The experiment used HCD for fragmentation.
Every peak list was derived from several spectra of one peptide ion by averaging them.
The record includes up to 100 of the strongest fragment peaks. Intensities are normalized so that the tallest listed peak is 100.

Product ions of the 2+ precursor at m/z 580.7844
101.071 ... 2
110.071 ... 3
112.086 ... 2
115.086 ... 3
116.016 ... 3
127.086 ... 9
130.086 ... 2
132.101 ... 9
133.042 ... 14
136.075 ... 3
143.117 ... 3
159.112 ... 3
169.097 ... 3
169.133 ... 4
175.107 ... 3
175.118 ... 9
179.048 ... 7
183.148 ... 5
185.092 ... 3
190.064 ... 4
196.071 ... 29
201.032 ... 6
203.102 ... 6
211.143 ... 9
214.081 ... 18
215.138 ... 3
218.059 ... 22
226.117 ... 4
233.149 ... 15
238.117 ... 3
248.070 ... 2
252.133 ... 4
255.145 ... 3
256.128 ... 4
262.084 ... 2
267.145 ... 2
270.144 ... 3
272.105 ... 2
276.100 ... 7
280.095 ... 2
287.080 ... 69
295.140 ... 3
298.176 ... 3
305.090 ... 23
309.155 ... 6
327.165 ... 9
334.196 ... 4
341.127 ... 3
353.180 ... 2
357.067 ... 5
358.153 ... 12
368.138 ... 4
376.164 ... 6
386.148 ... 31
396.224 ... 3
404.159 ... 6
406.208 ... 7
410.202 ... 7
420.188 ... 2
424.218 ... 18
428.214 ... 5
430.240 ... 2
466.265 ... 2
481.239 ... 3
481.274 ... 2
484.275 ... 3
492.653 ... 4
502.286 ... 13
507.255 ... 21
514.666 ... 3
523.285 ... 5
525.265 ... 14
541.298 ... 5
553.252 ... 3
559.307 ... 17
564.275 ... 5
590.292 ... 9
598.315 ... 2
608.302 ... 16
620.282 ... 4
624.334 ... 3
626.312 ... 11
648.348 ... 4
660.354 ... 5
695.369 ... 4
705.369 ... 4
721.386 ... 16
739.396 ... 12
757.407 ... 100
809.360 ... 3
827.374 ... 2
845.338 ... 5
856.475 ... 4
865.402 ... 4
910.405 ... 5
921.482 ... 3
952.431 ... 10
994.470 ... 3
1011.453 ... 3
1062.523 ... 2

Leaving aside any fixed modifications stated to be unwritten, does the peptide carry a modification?
Yes, as follows: carbamidomethylation on C2.

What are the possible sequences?
GC[Carbamidomethyl]SVPTGPATTI - secure, 99%

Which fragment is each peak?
[(132.101, "y1+"), (233.149, "y2+"), (334.196, "y3+"), (502.286, "y5+"), (559.307, "y6+"), (660.354, "y7+"), (757.407, "y8+"), (856.475, "y9+"), (218.059, "b2+"), (305.090, "b3+"), (404.159, "b4+"), (827.374, "b9+"), (215.138, "y2-H2O+"), (484.275, "y5-H2O+"), (541.298, "y6-H2O+"), (739.396, "y8-H2O+"), (287.080, "b3-H2O+"), (386.148, "b4-H2O+"), (809.360, "b9-H2O+"), (910.405, "b10-H2O+"), (1011.453, "b11-H2O+"), (190.064, "a2+"), (376.164, "a4+"), (169.097, "int. PA"), (175.107, "int. TT-CO"), (185.092, "int. TT-H2O"), (203.102, "int. TT"), (226.117, "int. GPA"), (238.117, "int. PTG-H2O"), (248.070, "int. C[Carbamidomethyl]S"), (252.133, "int. PAT-H2O"), (256.128, "int. PTG"), (270.144, "int. PAT"), (298.176, "int. VPT"), (327.165, "int. TGPA"), (353.180, "int. PTGP"), (424.218, "int. PTGPA"), (525.265, "int. PTGPAT"), (133.042, "C(cam) immonium")]

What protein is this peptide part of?
Keratin-associated protein 3-3 (KRTAP3-3, Q9BYR6), residues 8 to 19.

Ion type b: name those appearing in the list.
b2, b3, b4 and b9.

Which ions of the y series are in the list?
y1, y2, y3, y5, y6, y7, y8 and y9.

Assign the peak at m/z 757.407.
The peak at m/z 757.407 belongs to y8+, i.e. the last 8 residues (PTGPATTI), charge 1+.